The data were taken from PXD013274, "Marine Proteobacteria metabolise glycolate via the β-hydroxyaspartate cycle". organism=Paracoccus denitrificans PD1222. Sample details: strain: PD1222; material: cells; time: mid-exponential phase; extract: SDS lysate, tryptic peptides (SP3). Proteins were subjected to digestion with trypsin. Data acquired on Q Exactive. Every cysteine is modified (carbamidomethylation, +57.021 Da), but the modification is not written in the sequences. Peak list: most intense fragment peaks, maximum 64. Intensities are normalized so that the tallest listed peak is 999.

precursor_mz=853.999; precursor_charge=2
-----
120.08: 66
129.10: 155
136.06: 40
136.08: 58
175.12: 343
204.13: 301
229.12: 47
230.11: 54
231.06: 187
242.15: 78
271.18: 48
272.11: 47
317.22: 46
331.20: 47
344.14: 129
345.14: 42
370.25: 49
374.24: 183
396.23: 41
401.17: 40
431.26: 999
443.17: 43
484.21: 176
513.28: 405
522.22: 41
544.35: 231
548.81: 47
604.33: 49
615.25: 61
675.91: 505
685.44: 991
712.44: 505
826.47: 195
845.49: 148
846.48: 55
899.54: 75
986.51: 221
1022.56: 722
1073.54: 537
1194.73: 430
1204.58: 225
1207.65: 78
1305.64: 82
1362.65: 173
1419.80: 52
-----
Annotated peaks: 175.12 = y1; 242.15 = b2; 271.18 = y2-17; 370.25 = y3-17; 396.23 = b7-17(2+); 513.28 = b4; 604.33 = b11(2+); 675.91 = y12(2+); 685.44 = y6; 845.49 = parent-17(2+); 899.54 = y8; 1022.56 = b9; 1194.73 = y11; 1207.65 = b11; 1419.80 = b13
Candidates:
* IQDRPVVVDGQIVIR [confident]
Modifications: none
Monoisotopic mass: 1705.9839 Da
Cleavages seen: 8 of 14
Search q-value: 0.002
Protein's organism: Paracoccus denitrificans
Order not fixed by the main ion series: I1-Q2, P5-V7, V8-D9, G10-Q11, I12-V13